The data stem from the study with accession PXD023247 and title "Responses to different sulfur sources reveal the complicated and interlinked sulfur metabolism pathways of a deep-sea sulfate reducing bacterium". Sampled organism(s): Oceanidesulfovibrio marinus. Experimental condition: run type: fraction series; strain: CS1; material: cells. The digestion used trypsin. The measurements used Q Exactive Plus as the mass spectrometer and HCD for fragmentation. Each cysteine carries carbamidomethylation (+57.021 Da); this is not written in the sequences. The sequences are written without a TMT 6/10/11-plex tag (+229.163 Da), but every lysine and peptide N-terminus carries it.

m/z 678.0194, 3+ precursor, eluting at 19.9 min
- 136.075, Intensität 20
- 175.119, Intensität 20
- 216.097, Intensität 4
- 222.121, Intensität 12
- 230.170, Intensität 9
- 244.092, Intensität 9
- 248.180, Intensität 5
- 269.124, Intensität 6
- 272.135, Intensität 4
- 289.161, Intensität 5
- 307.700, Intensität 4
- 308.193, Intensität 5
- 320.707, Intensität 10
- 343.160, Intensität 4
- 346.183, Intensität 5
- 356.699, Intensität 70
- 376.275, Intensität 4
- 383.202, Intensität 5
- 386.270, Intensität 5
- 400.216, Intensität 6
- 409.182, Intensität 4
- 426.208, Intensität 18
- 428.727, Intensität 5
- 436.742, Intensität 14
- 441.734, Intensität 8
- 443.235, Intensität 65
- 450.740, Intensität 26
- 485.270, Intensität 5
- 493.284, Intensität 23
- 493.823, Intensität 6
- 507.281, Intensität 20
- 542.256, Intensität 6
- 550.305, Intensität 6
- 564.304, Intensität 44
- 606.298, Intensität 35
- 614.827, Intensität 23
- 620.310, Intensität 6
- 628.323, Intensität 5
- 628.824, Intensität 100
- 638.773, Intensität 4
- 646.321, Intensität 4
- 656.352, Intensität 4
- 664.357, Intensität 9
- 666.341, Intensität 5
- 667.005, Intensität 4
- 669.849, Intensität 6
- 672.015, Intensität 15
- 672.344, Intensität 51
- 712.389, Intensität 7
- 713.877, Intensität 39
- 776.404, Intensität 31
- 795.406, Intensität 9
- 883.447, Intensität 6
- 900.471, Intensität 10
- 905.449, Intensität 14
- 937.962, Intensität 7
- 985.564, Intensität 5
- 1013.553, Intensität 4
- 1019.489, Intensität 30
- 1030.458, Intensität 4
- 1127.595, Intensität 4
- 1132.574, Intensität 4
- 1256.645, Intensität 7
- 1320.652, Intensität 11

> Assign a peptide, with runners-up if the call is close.
1. RPNDSTINEVAYPGNR (99%)

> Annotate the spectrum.
b9^2+ (628.824) | b4^2+ (356.699) | y4 (443.235) | precursor-NH3^3+ (672.344) | b8^2+ (564.304) | b11^2+ (713.877) | y5 (606.298) | y7 (776.404) | y9 (1019.489) | b6^2+ (450.740) | b7^2+ (507.281) | y1 (175.119) | immonium Y (136.075) | y4-NH3 (426.208) | precursor-H2O^3+ (672.015) | y8 (905.449) | y4^2+ (222.121) | y12 (1320.652) | b6 (900.471) | b12^2+ (795.406) | int(NE) (244.092) | whole tag (230.170) | b6-H2O^2+ (441.734) | b9 (1256.645) | b4 (712.389) | b10-NH3^2+ (669.849) | b5^2+ (400.216) | b6-NH3 (883.447) | b9-NH3^2+ (620.310) | int(PGN) (269.124) | y3 (346.183) | y2 (289.161) | a7 (985.564) | b1 (386.270) | b7 (1013.553) | int(NEV) (343.160) | y10 (1132.574) | b8 (1127.595) | y2-NH3 (272.135) | int(NE-CO) (216.097)

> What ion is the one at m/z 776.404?
m/z 776.404, ion y7, the last 7 residues (VAYPGNR), charge 1+.